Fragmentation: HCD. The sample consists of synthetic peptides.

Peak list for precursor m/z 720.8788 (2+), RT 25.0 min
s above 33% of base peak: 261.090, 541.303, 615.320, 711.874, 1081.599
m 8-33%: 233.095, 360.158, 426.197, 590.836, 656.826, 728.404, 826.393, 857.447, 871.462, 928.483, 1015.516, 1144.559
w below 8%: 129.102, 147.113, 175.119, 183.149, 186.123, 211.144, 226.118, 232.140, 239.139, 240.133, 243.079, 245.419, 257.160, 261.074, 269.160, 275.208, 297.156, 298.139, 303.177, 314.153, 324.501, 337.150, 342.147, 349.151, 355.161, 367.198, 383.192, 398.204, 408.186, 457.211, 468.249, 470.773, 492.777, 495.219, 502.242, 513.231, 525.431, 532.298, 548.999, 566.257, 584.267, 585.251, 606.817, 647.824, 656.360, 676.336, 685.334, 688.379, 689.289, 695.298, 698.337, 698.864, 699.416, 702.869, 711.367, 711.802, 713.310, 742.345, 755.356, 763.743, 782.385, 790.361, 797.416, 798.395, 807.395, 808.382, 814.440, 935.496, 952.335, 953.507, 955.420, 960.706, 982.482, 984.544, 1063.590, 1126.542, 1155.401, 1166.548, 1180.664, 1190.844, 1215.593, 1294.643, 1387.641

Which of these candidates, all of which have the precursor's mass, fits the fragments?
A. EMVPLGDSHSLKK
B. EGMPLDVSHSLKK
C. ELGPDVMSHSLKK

A; EMVPLGDSHSLKK. Matching the b and y ions to the spectrum gives 19 for A, 8 for B and 8 for C.

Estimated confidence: 99%
What each peak is: 129.102 y1-H2O; 147.113 y1; 183.149 int. PL-CO; 211.144 int. PL; 233.095 a2; 243.079 b2-H2O; 261.090 b2; 275.208 y2; 342.147 b3-H2O; 360.158 b3; 383.192 int. PLGD; 457.211 b4; 492.777 y9 2+; 532.298 y10-H2O 2+; 541.303 y10 2+; 590.836 y11 2+; 647.824 b12 2+; 656.360 y12 2+; 699.416 y6; 711.874 precursor-H2O 2+; 742.345 b7; 797.416 y7-NH3; 814.440 y7; 871.462 y8; 984.544 y9; 1063.590 y10-H2O; 1081.599 y10; 1166.548 b11; 1180.664 y11; 1294.643 b12